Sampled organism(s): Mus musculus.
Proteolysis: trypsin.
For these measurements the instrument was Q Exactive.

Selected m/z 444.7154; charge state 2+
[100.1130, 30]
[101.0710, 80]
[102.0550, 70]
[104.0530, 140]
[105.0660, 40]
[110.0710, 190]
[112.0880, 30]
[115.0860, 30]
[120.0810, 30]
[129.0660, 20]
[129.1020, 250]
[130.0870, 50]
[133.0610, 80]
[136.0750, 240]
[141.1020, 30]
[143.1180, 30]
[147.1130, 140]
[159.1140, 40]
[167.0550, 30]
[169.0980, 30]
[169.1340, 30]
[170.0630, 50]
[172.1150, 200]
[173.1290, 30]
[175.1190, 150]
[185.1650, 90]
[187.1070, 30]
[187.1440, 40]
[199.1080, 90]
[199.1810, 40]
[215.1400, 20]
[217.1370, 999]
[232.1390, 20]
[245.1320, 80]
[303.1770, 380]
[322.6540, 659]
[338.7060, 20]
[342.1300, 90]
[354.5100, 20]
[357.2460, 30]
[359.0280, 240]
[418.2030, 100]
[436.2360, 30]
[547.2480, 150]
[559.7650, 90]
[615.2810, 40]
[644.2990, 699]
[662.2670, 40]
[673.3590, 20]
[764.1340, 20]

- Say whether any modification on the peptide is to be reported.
  Modifications to report: none.

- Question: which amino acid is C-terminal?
  Arginine [R].

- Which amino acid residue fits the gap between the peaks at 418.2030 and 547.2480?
  For a gap of 129.0450, the match is glutamate (E), with residue mass 129.0426.

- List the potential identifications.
  * MIPEDQR 98%

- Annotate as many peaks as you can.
  101.0710 (immonium Q) | 102.0550 (immonium E) | 104.0530 (immonium M) | 112.0880 (immonium R-17) | 175.1190 (y1) | 217.1370 (a2) | 245.1320 (b2) | 303.1770 (y2) | 322.6540 (y5^2) | 342.1300 (internal-PED) | 418.2030 (y3) | 547.2480 (y4) | 644.2990 (y5)